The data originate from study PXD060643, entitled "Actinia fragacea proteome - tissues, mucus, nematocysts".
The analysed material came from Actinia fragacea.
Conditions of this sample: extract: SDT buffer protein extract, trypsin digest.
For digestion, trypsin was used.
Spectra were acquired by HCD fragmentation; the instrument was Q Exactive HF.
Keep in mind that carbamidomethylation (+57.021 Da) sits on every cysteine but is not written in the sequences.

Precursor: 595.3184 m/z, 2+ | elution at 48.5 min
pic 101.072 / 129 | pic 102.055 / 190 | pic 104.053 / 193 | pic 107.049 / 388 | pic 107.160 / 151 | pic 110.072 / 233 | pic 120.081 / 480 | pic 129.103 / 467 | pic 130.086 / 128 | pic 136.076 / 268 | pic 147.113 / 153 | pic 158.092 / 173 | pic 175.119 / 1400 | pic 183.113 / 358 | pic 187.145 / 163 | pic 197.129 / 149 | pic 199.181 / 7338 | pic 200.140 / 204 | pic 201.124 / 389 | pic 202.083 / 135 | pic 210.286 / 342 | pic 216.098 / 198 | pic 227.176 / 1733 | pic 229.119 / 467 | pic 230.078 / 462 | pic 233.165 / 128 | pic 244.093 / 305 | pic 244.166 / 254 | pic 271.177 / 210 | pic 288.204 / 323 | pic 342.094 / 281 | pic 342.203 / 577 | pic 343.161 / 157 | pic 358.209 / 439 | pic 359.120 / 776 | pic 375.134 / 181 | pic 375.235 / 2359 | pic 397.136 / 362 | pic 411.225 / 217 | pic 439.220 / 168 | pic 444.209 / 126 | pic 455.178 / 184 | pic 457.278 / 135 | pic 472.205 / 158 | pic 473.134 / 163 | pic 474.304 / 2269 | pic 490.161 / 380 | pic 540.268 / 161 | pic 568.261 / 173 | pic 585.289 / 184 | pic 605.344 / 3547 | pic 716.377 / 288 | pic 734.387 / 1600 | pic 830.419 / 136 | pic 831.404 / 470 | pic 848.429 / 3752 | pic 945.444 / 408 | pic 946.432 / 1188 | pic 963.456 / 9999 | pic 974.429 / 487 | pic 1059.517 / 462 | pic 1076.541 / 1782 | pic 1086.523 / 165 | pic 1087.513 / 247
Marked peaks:
| m/z | ion |
|---|---|
| 102.06 | imm. E |
| 104.05 | imm. M |
| 158.09 | y1-NH3+ |
| 175.12 | y1+ |
| 183.11 | internal SL-H2O |
| 199.18 | a2+ |
| 201.12 | internal SL |
| 202.08 | internal DN-CO |
| 216.10 | internal NE-CO |
| 227.18 | b2+ |
| 229.12 | internal LD |
| 230.08 | internal DN |
| 244.09 | internal NE |
| 271.18 | y2-NH3+ |
| 288.20 | y2+ |
| 342.20 | b3+ |
| 343.16 | internal LDN |
| 358.21 | y3-NH3+ |
| 359.12 | internal DNE |
| 375.13 | internal NEM |
| 375.24 | y3+ |
| 439.22 | b4-NH3+ |
| 457.28 | y4-NH3+ |
| 472.21 | internal LDNE |
| 474.30 | y4+ |
| 490.16 | internal DNEM |
| 568.26 | b5-NH3+ |
| 585.29 | b5+ |
| 605.34 | y5+ |
| 716.38 | y6-H2O+ |
| 734.39 | y6+ |
| 830.42 | y7-H2O+ |
| 831.40 | y7-NH3+ |
| 848.43 | y7+ |
| 945.44 | y8-H2O+ |
| 946.43 | y8-NH3+ |
| 963.46 | y8+ |
| 1059.52 | y9-NH3+ |
| 1076.54 | y9+ |
Sequences that fit:
* LLDNEMVSLR (99%)
Molecular formula: C50H88N14O17S; Calculated mass: 1188.6173 Da; Mass error: +4.2 ppm; Explained intensity: 88%; Backbone bonds with an ion: 9 of 9; Source protein: Major antigen-like (LOC116302485, A0A6P8ILG1); Protein positions: 2068-2077; Order not fixed by the main ion series: none